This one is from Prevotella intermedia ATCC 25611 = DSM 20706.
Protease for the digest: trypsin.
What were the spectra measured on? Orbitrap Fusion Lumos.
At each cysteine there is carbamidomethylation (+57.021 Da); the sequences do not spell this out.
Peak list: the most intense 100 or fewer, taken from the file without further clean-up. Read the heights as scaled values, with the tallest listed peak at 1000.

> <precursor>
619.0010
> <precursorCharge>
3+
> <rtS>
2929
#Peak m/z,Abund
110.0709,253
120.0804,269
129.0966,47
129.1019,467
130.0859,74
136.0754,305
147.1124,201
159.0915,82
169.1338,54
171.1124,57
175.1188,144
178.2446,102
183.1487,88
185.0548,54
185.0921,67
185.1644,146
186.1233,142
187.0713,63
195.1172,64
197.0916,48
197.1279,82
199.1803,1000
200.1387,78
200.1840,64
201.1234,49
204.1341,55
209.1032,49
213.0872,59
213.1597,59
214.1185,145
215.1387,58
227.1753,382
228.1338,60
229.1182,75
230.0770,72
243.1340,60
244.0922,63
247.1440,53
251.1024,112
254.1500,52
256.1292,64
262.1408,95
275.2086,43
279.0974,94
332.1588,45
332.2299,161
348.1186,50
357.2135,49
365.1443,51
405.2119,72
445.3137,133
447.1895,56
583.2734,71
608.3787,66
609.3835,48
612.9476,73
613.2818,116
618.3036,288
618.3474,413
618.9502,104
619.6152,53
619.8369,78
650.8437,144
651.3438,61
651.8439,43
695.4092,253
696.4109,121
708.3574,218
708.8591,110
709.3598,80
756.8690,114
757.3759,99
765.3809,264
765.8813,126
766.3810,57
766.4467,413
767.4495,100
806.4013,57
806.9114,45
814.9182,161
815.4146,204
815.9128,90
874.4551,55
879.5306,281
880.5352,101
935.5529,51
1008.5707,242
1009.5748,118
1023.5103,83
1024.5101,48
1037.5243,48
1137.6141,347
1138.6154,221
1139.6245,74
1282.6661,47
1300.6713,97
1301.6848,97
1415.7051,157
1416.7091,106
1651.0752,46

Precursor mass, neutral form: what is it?
A neutral mass of 1853.981 Da follows from (m/z − 1.00728) × 3.

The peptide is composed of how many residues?
The peptide has 16 residues.

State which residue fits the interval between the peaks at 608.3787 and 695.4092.
The match is serine (S): gap 87.0305, residue mass 87.0320.

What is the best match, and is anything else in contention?
LIVNN[+0.9840]YEELASYLGKK, firm

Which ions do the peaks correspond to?
a2	199.1803
y1-H2O	129.1019
y7	766.4467
b2	227.1753
y10	1137.6141
immonium Y	136.0754
y8	879.5306
y13^2	765.3809
y6	695.4092
y9	1008.5707
y10 iso1	1138.6154
y12^2	708.3574
y14^2 iso1	815.4146
y1	147.1124
y3	332.2299
y14^2	814.9182
y12	1415.7051
internal IV-CO	185.1644
internal VN	214.1185
y11^2	650.8437
internal GK	186.1233
y4	445.3137
y13^2 iso1	765.8813
y6 iso1	696.4109
y9 iso1	1009.5748
y13-NH3^2	756.8690
internal SY	251.1024
y12^2 iso1	708.8591
y12 iso1	1416.7091
y8 iso1	880.5352
y7 iso1	767.4495
y13-NH3^2 iso1	757.3759
y11	1300.6713
y11 iso1	1301.6848
internal N[+0.9840]Y	279.0974
y14^2 iso2	815.9128
y12^2 iso2	709.3598
y10 iso2	1139.6245
y1-NH3	130.0859
internal NN[+0.9840]	230.0770
y5	608.3787
a2 iso1	200.1840
y11^2 iso1	651.3438
internal EL	243.1340
internal IV	213.1597
internal EL-CO	215.1387
y13^2 iso2	766.3810
internal LG	171.1124
y14-NH3^2	806.4013
y5 iso1	609.3835
y11-H2O	1282.6661
y2	275.2086
y11^2 iso2	651.8439

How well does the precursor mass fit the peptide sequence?
Theory gives m/z 618.9998; the error is then +2.0 ppm.

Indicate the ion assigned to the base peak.
Assignment for m/z 199.1803: a2, i.e. the first 2 residues (LI), charge 1+, minus CO.

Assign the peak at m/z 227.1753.
The peak at m/z 227.1753 is assigned to b2, which represents the first 2 residues (LI), charge 1+.